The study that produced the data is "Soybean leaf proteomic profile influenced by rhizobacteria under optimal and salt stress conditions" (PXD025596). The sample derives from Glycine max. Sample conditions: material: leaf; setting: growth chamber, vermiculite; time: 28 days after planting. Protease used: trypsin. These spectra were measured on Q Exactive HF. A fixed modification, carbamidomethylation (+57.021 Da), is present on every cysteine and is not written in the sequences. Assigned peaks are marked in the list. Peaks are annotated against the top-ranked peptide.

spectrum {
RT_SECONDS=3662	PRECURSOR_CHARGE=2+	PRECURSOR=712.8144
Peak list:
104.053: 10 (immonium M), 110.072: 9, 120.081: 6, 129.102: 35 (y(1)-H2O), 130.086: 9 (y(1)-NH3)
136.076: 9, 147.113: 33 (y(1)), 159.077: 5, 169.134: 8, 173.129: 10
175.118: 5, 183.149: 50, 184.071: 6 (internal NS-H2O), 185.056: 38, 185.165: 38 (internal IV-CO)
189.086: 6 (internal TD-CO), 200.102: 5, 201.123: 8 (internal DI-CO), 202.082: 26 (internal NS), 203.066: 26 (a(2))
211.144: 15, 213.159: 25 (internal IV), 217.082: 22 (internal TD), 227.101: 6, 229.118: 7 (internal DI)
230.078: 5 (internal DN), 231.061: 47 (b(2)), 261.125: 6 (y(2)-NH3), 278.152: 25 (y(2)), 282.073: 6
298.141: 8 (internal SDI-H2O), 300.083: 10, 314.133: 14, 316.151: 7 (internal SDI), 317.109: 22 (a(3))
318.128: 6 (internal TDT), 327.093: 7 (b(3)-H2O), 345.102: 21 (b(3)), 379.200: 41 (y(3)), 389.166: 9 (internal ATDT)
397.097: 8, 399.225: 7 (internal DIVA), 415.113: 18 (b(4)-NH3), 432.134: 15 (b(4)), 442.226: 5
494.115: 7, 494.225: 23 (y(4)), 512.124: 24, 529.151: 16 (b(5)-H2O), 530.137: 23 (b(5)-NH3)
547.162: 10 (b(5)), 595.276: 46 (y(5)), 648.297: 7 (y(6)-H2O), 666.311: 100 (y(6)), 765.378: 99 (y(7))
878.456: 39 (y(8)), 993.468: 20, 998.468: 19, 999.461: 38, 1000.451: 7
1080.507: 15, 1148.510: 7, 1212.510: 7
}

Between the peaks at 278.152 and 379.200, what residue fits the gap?
Taking the difference yields 101.048, in agreement with threonine (T), residue mass 101.048.

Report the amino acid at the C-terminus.
K, lysine.

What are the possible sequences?
DDNSDIVATDTMK, probability 99%

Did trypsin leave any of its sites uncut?
No site was missed.

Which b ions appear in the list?
b2, b3, b4 and b5.

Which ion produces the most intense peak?
The peak at m/z 666.311 comes from y(6), that is, the last 6 residues (ATDTMK), charge 1+.

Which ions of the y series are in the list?
y1, y2, y3, y4, y5, y6, y7 and y8.